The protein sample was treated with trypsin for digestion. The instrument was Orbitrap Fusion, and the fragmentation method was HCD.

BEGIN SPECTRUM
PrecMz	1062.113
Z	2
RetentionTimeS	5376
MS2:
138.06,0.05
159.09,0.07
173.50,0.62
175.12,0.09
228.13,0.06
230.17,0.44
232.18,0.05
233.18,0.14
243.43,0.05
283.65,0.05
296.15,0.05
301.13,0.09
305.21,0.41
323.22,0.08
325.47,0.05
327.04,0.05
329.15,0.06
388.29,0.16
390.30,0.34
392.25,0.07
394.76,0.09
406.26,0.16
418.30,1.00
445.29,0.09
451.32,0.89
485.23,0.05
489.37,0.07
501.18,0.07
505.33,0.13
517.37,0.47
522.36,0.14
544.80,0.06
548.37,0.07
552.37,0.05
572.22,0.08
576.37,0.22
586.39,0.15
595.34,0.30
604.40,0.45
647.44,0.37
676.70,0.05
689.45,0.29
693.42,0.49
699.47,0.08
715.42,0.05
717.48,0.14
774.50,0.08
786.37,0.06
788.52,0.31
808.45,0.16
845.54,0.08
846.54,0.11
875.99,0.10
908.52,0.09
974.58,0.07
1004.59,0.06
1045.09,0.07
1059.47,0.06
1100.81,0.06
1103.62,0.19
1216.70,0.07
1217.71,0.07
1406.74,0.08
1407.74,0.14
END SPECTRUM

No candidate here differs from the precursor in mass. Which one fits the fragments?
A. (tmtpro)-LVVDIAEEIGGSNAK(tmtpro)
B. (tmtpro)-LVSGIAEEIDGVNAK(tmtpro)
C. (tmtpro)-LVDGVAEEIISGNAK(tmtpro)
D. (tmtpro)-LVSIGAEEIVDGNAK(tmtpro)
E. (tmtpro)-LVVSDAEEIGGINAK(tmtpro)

Selected: D, (tmtpro)-LVSIGAEEIVDGNAK(tmtpro). Number of matched b and y ions: 4 for A, 10 for B, 5 for C, 14 for D and 4 for E.

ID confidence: confident, 99%
Peaks accounted for:
451.32,y1
522.36,y2
693.42,y4
808.45,y5
1406.74,y11
418.30,b1
517.37,b2
604.40,b3
717.48,b4
774.50,b5
845.54,b6
974.58,b7
1103.62,b8
1216.70,b9
505.33,y2-NH3
586.39,b3-H2O
699.47,b4-H2O
390.30,a1
489.37,a2
305.21,tag ion
1217.71,b9 isotope